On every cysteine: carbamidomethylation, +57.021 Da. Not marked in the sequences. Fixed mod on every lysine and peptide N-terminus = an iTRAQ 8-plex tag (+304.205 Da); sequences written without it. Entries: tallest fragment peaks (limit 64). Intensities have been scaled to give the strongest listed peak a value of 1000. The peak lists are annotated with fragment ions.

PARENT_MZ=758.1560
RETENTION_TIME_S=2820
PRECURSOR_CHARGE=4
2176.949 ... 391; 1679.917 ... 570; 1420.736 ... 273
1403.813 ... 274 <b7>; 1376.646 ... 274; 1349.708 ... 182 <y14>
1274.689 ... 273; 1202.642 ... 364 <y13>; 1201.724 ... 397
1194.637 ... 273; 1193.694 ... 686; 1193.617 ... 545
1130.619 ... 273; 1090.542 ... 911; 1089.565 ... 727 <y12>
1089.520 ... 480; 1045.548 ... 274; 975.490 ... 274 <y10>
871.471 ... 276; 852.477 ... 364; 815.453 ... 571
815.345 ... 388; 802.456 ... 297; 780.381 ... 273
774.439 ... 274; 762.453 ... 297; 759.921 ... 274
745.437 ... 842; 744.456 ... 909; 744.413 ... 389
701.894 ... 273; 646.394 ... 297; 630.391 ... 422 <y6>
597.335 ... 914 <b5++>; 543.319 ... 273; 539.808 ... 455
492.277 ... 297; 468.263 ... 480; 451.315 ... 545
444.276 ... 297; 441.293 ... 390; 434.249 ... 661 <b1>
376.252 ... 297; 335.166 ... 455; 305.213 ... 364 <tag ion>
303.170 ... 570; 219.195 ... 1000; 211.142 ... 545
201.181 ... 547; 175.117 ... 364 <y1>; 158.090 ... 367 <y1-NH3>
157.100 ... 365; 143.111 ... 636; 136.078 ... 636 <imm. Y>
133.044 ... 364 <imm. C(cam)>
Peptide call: EKPDDPLNYFIGGCAGGLTLGAR
Est. probability: 90%
Calculated monoisotopic mass: 3028.5902 Da | Precursor mass error: +1.6 ppm | Share of listed intensity explained: 24% | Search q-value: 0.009 | Protein's organism: Felis catus | Measured neutral mass: 3028.595 Da | Order taken from the database: K2-D5, P6-L7, N8-Y9, C14-G17, L18-A22

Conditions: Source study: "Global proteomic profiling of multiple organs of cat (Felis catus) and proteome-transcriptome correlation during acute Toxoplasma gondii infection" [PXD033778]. Species: Felis catus. Sample details: time: 7 days post-infection. Enzyme used for proteolysis: trypsin. Spectra from TripleTOF 5600.